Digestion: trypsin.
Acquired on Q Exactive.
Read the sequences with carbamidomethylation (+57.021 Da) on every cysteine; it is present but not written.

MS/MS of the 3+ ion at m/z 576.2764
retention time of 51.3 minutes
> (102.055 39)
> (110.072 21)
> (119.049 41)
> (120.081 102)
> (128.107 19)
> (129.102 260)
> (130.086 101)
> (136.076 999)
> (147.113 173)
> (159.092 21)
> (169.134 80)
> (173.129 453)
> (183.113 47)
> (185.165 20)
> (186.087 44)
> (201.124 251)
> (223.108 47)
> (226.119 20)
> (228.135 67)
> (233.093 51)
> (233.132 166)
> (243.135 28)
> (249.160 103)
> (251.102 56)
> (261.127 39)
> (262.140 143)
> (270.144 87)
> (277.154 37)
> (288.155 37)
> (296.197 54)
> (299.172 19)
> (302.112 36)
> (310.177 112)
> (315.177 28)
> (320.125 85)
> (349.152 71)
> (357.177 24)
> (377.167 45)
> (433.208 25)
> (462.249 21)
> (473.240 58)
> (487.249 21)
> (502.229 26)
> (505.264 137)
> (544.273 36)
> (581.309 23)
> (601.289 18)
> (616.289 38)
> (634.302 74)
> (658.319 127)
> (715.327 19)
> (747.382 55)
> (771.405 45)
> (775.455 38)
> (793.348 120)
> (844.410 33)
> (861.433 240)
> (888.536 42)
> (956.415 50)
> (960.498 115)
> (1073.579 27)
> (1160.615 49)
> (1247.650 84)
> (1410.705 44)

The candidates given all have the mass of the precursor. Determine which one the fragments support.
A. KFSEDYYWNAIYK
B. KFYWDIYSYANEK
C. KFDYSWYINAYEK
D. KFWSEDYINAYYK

D, namely KFWSEDYINAYYK. Matches among the b and y ions: 2 for A, 1 for B, 1 for C and 9 for D.

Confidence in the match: firm, 99%
Annotated peaks: 147.11 (y1), 310.18 (y2), 473.24 (y3), 544.27 (y4), 658.32 (y5), 771.41 (y6), 462.25 (b3), 793.35 (b6), 956.42 (b7), 129.10 (y1-H2O), 130.09 (y1-NH3), 299.17 (internal INA), 349.15 (internal NAY), 102.06 (Imm-E), 120.08 (Imm-F), 136.08 (Imm-Y), 159.09 (Imm-W)
Another precursor seems to contribute: ISIYSSLVNLEKDDK [z=3] - 201.12 (b2), 262.14 (y2), 377.17 (y3), 505.26 (y4), 634.30 (y5), 861.43 (y7), 960.50 (y8), 1073.58 (y9), 1160.62 (y10), 1247.65 (y11), 1410.71 (y12)